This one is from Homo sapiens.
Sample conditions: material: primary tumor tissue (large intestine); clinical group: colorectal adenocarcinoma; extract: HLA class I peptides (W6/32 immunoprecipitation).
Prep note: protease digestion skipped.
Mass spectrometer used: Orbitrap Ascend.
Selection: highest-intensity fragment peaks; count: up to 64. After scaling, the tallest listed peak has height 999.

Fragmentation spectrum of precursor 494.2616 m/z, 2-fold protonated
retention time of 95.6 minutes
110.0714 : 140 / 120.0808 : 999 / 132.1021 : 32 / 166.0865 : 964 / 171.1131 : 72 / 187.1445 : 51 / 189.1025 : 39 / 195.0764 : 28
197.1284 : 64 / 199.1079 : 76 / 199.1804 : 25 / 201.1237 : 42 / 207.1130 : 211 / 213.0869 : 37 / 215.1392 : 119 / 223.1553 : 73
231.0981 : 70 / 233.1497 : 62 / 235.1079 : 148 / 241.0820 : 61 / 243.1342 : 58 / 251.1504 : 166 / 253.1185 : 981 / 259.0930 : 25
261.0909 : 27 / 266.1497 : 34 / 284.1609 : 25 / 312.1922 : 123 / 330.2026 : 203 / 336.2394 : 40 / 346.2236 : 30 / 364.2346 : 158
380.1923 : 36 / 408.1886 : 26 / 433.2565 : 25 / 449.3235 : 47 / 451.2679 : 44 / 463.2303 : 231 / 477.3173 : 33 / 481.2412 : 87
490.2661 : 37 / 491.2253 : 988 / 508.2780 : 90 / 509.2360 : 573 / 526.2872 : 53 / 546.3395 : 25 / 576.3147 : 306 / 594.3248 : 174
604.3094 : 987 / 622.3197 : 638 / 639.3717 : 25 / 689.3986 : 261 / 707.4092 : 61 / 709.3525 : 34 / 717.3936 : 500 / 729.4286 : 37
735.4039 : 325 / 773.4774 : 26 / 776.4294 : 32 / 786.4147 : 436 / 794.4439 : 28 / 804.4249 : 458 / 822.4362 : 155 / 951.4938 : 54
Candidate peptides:
  EELHIISF	near certain, 99%
Elemental formula: C46H70N10O14
Precursor error: +1.4 ppm
Share of listed intensity explained: 76%
Cleavages seen: 5 of 7
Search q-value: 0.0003
Source protein: Signal transducer and activator of transcription 2 (STAT2, P52630)
Residues: 426-433
Taxon: Homo sapiens
Neutral mass: 986.509 Da
Order not fixed by the main ion series: L3-H4
Annotation:
120.0808,imm(F)
491.2253,b(4)-H2O
604.3094,b(5)-H2O
253.1185,y(2)
166.0865,y(1)
622.3197,b(5)
509.2360,b(4)
717.3936,b(6)-H2O
804.4249,b(7)-H2O
735.4039,b(6)
594.3248,a(5)
251.1504,int LH
364.2346,int LHI
822.4362,b(7)
235.1079,y(2)-H2O
110.0714,imm(H)
215.1392,int EL-CO
481.2412,a(4)
223.1553,int LH-CO
231.0981,a(2)
707.4092,a(6)
241.0820,b(2)-H2O
243.1342,int EL
451.2679,int HIIS
201.1237,int IS
729.4286,y(6)
380.1923,int ELH
477.3173,int LHII
794.4439,a(7)
259.0930,b(2)